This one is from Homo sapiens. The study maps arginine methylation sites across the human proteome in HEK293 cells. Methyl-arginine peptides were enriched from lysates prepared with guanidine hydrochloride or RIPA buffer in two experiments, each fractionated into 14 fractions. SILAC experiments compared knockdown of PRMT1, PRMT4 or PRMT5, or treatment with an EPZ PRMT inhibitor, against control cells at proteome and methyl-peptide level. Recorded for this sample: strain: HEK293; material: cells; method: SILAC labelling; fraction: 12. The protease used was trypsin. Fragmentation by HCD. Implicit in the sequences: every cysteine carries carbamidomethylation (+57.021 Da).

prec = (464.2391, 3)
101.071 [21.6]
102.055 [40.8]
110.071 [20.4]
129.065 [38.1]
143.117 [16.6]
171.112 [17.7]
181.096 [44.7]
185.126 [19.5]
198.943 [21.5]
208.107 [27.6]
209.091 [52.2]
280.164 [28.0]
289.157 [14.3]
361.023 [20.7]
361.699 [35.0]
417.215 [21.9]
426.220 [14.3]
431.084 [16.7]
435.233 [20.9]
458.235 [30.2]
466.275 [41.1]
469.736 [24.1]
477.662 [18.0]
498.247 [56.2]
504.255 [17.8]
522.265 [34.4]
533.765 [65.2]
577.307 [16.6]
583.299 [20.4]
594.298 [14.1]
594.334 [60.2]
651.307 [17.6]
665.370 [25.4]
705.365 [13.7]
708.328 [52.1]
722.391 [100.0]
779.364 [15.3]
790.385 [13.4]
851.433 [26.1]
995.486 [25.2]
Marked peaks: 466.275 is y3 +YRK | 594.334 is y4 +Q | 665.370 is y5 +A | 722.391 is y6 +G | 361.699 is y6++ | 851.433 is y7 +E | 426.220 is y7++ | 469.736 is y8++ +S | 995.486 is y9 +G | 498.247 is y9++ | 533.765 is y10++ +A | 583.299 is y11++ +V | 577.307 is y4-NH3 | 289.157 is y4-NH3++ | 705.365 is y6-NH3 | 417.215 is y7-H2O++ | 208.107 is b2-H2O | 209.091 is b2-NH3 | 435.233 is b5-H2O | 522.265 is b6-H2O | 651.307 is b7-H2O | 708.328 is b8-H2O | 779.364 is b9-H2O | 101.071 is a1 | 458.235 is prec-H2O+++ | 129.065 is internal-AG | 143.117 is internal-VA-CO | 171.112 is internal-VA | 102.055 is Imm-E
Best match: QPVAGSEGAQYRK (confidence 0.99)
Chemical formula: C59H95N19O20
Mass error: -3.3 ppm
Backbone bonds with an ion: 9 of 12
Species: Homo sapiens
Observed mass: 1389.695 Da
Residues whose order the peaks leave open: Q1-P2, Y11-K13